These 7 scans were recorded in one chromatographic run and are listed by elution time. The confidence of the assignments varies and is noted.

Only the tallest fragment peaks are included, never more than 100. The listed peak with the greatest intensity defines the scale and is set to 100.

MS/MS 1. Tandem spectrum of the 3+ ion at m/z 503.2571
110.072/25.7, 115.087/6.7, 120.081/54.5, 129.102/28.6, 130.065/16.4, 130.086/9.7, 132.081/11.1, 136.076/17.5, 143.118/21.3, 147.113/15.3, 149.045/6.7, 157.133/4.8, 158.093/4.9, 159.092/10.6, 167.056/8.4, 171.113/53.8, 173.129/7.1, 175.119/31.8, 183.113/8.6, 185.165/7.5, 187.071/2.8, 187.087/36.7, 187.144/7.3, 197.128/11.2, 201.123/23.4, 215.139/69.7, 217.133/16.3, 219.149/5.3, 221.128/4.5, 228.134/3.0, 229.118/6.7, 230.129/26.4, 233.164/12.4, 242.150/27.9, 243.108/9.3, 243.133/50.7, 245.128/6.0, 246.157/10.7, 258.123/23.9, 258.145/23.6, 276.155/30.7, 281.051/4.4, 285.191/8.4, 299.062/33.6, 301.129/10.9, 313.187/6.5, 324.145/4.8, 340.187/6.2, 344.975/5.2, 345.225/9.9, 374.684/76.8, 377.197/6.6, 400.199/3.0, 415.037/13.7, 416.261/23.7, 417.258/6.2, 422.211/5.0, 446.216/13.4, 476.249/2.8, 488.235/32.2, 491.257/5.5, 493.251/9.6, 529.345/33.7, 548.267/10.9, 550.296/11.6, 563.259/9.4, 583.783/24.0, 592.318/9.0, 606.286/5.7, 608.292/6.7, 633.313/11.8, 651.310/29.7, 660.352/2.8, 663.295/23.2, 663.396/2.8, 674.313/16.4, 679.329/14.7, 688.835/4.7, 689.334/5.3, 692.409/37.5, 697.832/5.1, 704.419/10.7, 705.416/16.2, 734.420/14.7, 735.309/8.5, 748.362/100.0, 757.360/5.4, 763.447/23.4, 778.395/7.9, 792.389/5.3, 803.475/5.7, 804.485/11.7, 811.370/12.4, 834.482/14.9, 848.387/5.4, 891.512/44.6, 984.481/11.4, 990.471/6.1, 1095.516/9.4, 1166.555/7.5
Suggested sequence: LEVAGNLHWPDEK
Estimated probability: 0.99
What each peak is: 110.07 (H immonium); 129.10 (y(1)-H2O); 130.09 (y(1)-NH3); 147.11 (y(1)); 159.09 (W immonium); 187.09 (y(3)-H2O++); 215.14 (a(2)); 228.13 (internal-VAG); 243.11 (internal-AGN); 243.13 (b(2)); 258.15 (y(2)-H2O); 276.16 (y(2)); 422.21 (internal-GNLH); 488.24 (y(4)); 548.27 (y(9)++); 583.78 (y(10)++); 608.29 (b(11)-NH3++); 633.31 (y(11)++); 674.31 (y(5)); 688.84 (y(12)-H2O++); 689.33 (y(12)-H2O++ 13C); 697.83 (y(12)++); 811.37 (y(6)); 1095.52 (y(9)); 1166.56 (y(10))

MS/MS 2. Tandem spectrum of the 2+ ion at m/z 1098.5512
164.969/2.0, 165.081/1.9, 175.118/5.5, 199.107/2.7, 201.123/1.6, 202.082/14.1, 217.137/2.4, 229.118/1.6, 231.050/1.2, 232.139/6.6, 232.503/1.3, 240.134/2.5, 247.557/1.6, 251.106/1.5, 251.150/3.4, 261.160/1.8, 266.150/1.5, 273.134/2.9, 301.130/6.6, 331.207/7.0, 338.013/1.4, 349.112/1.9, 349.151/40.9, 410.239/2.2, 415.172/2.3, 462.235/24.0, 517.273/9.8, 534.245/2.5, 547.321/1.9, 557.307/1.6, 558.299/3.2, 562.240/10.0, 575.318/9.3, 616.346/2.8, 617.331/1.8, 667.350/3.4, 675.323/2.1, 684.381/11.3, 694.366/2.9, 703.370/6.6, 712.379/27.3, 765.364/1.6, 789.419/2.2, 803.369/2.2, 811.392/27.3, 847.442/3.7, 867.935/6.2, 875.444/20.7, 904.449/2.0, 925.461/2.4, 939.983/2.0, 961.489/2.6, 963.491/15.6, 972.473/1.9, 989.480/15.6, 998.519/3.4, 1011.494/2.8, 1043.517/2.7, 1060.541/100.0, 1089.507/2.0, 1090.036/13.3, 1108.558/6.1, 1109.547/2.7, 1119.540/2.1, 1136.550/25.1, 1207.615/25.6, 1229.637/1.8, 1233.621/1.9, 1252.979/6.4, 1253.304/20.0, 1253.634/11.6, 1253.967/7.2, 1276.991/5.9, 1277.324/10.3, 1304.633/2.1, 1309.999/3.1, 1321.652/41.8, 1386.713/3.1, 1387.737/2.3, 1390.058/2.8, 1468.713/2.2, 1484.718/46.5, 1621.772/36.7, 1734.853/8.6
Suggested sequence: SNFLLHYNFPPYSVGEVGR
Estimated probability: 0.99
What each peak is: 175.12 (y(1)); 201.12 (internal-EV-CO); 202.08 (b(2)); 229.12 (internal-EV); 232.14 (y(2)); 251.15 (internal-LH); 261.16 (internal-FL); 273.13 (internal-HY-CO); 301.13 (internal-HY); 331.21 (y(3)); 349.15 (b(3)); 415.17 (internal-HYN); 462.24 (b(4)); 517.27 (y(5)); 547.32 (a(5)); 557.31 (b(5)-H2O); 558.30 (b(5)-NH3); 562.24 (internal-HYNF); 575.32 (b(5)); 616.35 (y(6)); 684.38 (a(6)); 694.37 (b(6)-H2O); 703.37 (y(7)); 712.38 (b(6)); 811.39 (y(14)++); 847.44 (a(7)); 867.94 (y(15)++); 875.44 (b(7)); 961.49 (a(8)); 963.49 (y(9)); 989.48 (b(8)); 1011.49 (b(18)++); 1043.52 (y(10)-NH3); 1060.54 (y(10)); 1090.04 (prec-NH3++); 1108.56 (a(9)); 1136.55 (b(9)); 1207.62 (y(11)); 1304.63 (y(12)-NH3); 1321.65 (y(12)); 1484.72 (y(13)); 1621.77 (y(14)); 1734.85 (y(15))

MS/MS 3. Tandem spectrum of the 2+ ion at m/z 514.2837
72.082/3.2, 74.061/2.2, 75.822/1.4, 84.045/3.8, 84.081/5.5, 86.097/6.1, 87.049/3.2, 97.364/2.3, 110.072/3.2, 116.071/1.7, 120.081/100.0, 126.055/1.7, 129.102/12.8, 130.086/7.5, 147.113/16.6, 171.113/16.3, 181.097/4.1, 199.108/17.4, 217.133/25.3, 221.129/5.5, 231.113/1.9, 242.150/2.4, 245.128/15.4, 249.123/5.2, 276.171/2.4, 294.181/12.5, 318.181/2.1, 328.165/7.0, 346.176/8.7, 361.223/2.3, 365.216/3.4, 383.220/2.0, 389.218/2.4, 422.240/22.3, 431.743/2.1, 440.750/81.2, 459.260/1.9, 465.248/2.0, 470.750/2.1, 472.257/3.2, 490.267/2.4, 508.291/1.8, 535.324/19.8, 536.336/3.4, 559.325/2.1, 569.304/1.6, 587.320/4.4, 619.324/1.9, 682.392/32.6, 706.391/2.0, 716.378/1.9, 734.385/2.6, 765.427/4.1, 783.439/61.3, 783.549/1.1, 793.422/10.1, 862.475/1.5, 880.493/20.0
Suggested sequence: FPTFLGAFK
Estimated probability: 0.99
What each peak is: 74.06 (T immonium); 84.08 (K-NH3 immonium); 86.10 (L/I immonium); 120.08 (F immonium); 129.10 (y(1)-H2O); 130.09 (y(1)-NH3); 147.11 (y(1)); 171.11 (internal-LG); 181.10 (internal-PT-H2O); 199.11 (internal-PT); 217.13 (a(2)); 221.13 (internal-TF-CO); 231.11 (internal-TF-H2O); 242.15 (internal-LGA); 245.13 (b(2)); 249.12 (internal-TF); 276.17 (y(2)-H2O); 294.18 (y(2)); 318.18 (a(3)); 328.17 (b(3)-H2O); 346.18 (b(3)); 365.22 (y(3)); 383.22 (y(7)-H2O++); 389.22 (internal-FLGA); 422.24 (y(4)); 431.74 (y(8)-H2O++); 440.75 (y(8)++); 459.26 (internal-PTFL); 535.32 (y(5)); 587.32 (internal-PTFLGA); 682.39 (y(6)); 706.39 (a(7)); 716.38 (b(7)-H2O); 734.39 (b(7)); 765.43 (y(7)-H2O); 783.44 (y(7)); 862.48 (y(8)-H2O); 880.49 (y(8))

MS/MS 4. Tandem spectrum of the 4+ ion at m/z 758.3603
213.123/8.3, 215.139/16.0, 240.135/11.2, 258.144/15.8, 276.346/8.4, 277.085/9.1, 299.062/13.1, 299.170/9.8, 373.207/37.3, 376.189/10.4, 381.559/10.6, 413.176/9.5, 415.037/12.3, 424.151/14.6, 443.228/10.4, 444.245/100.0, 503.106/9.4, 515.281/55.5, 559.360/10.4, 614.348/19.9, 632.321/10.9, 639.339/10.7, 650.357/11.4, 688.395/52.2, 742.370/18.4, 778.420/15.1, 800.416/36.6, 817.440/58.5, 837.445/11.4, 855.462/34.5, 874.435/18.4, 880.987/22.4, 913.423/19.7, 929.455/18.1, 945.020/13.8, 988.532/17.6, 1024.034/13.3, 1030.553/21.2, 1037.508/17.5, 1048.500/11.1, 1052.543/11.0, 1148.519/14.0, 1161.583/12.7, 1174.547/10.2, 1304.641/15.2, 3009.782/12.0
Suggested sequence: LANPETASEYAWFM[Oxidation]ELMNVENASAVVK
Estimated probability: 0.55
Alternatives: something else (0.45)
What each peak is: 240.14 (internal-SAV-H2O); 258.14 (internal-SAV); 299.17 (b(3)); 424.15 (internal-FM[Oxidation]E); 688.40 (y(7)); 800.42 (y(8)-NH3); 817.44 (y(8)); 913.42 (b(9)); 1030.55 (y(10)); 1161.58 (y(11))
Probable second peptide in the scan: AQTLAADAIIFDLEDAVAPAEK (3+, m/z 758.06): 444.25 (y(4)); 515.28 (y(5)); 614.35 (y(6)); 742.37 (b(8)); 929.46 (y(9))

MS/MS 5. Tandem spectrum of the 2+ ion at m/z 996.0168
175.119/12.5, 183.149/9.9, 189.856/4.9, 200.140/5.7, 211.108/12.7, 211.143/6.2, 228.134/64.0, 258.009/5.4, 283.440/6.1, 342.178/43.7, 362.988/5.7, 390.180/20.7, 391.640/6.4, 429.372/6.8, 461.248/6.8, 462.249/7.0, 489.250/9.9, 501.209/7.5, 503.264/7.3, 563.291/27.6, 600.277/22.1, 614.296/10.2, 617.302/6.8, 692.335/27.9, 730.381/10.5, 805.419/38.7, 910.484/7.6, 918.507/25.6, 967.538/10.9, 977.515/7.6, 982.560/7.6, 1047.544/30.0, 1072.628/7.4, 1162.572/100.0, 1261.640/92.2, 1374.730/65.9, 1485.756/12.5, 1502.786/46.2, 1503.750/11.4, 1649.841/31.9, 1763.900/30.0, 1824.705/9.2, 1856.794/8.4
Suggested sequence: VQNFQLVDELLETWTR
Estimated probability: 0.99
What each peak is: 175.12 (y(1)); 200.14 (a(2)); 211.11 (b(2)-NH3); 228.13 (b(2)); 342.18 (b(3)); 461.25 (a(4)); 462.25 (y(3)); 489.25 (b(4)); 503.26 (internal-NFQL); 563.29 (y(4)); 600.28 (b(5)-NH3); 617.30 (b(5)); 692.34 (y(5)); 730.38 (b(6)); 805.42 (y(6)); 918.51 (y(7)); 1047.54 (y(8)); 1162.57 (y(9)); 1261.64 (y(10)); 1374.73 (y(11)); 1485.76 (y(12)-NH3); 1502.79 (y(12)); 1649.84 (y(13)); 1763.90 (y(14))

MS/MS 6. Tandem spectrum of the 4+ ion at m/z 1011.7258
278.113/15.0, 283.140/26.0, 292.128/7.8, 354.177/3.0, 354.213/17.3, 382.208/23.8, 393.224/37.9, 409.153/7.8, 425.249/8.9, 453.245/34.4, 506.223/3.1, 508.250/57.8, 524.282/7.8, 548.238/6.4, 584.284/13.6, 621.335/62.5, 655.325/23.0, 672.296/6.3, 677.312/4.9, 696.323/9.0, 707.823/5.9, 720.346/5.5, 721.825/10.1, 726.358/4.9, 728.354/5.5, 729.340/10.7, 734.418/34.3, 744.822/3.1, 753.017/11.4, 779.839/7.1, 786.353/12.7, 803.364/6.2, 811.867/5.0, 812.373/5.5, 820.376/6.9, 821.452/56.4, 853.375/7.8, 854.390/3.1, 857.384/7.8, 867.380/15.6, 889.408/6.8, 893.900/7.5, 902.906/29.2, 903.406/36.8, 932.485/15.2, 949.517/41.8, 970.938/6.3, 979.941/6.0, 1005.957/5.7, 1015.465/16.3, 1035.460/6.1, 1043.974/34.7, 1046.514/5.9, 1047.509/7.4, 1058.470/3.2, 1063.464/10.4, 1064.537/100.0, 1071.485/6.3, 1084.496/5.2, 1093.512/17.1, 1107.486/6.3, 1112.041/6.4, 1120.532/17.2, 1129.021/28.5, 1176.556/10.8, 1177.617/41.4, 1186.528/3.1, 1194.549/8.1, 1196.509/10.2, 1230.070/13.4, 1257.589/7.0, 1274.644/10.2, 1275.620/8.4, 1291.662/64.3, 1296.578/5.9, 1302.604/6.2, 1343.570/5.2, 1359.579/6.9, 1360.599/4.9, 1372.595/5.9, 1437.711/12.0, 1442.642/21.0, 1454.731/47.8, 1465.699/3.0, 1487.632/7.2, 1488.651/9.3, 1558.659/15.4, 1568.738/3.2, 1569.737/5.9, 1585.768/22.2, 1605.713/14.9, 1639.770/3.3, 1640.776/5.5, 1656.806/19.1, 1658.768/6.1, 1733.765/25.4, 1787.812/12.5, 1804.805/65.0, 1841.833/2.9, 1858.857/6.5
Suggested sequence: FVGEDGETIEHEVYQAPGAGVAMAMYNLDQSIIDFAR
Estimated probability: 0.99
What each peak is: 278.11 (internal-YN); 283.14 (internal-PGAG); 292.13 (internal-YQ); 354.18 (internal-QAPG); 382.21 (internal-PGAGV); 393.22 (y(3)); 409.15 (internal-MYN); 453.25 (internal-PGAGVA); 506.22 (internal-YNLD); 508.25 (y(4)); 548.24 (b(5)); 621.34 (y(5)); 672.30 (b(12)++); 721.83 (b(13)++); 734.42 (y(6)); 803.36 (b(14)++); 821.45 (y(7)); 867.38 (b(15)++); 893.90 (b(16)-H2O++); 902.91 (b(16)++); 903.41 (b(16)++ 13C); 932.49 (y(8)-NH3); 949.52 (y(8)); 970.94 (b(18)-H2O++); 979.94 (b(18)++); 1015.47 (b(19)++); 1035.46 (b(20)-NH3++); 1043.97 (b(20)++); 1046.51 (y(9)-H2O); 1047.51 (y(9)-NH3); 1064.54 (y(9)); 1084.50 (b(21)-H2O++); 1093.51 (b(21)++); 1112.04 (y(21)-NH3++); 1120.53 (y(21)++); 1129.02 (b(22)++); 1177.62 (y(10)); 1194.55 (b(23)++); 1196.51 (b(11)-H2O); 1230.07 (b(24)++); 1274.64 (y(11)-NH3); 1291.66 (y(11)); 1343.57 (b(12)); 1437.71 (y(12)-NH3); 1442.64 (b(13)); 1454.73 (y(12)); 1568.74 (y(13)-NH3); 1569.74 (y(13)-NH3 13C); 1585.77 (y(13)); 1605.71 (b(14)); 1639.77 (y(14)-NH3); 1640.78 (y(14)-NH3 13C); 1656.81 (y(14)); 1733.77 (b(15)); 1804.81 (b(16)); 1841.83 (y(16)-NH3); 1858.86 (y(16))

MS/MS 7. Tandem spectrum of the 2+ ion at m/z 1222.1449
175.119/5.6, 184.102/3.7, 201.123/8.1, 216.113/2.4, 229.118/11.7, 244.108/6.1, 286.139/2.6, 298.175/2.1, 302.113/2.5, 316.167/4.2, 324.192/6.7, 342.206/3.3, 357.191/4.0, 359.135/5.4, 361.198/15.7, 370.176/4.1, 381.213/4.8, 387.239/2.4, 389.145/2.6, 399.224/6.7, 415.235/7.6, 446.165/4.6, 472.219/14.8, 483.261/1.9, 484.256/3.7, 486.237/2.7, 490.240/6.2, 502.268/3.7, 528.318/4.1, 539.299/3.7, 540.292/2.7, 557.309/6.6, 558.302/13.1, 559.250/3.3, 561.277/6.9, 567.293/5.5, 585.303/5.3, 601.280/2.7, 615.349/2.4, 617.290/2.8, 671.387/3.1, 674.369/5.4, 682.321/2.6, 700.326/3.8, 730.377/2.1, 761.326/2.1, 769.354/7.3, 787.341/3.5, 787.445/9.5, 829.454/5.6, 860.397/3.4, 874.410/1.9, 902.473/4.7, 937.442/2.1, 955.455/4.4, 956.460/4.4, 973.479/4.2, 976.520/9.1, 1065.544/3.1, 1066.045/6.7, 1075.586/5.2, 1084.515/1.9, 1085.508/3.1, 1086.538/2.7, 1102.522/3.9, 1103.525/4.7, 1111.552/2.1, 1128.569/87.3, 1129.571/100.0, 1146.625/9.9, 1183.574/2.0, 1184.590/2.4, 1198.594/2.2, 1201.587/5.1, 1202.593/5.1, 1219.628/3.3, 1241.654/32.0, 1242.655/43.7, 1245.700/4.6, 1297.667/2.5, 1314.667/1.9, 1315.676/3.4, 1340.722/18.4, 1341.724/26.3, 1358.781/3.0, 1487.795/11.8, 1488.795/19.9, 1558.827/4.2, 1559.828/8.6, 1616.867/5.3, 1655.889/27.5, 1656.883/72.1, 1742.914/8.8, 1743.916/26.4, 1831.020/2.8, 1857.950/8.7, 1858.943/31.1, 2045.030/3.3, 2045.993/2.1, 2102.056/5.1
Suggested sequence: NALNAETIEELVAVFSALPASGAR
Estimated probability: 0.90
What each peak is: 175.12 (y(1)); 484.26 (b(5)); 540.29 (y(6)-H2O); 558.30 (y(6)); 671.39 (y(7)); 829.45 (y(9)); 956.46 (b(9)); 976.52 (y(10)); 1075.59 (y(11)); 1085.51 (b(10)); 1146.63 (y(12)); 1198.59 (b(11)); 1245.70 (y(13)); 1297.67 (b(12)); 1358.78 (y(14)); 1616.87 (y(16)); 1831.02 (y(18))

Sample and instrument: The sample is from Paracoccus denitrificans SD1. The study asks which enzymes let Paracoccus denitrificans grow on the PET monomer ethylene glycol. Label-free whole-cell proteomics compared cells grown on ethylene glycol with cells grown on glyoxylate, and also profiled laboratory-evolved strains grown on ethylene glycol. Recorded for this sample: material: cells. Cleavage enzyme: trypsin. Recorded with HCD fragmentation (instrument: Orbitrap Exploris 480).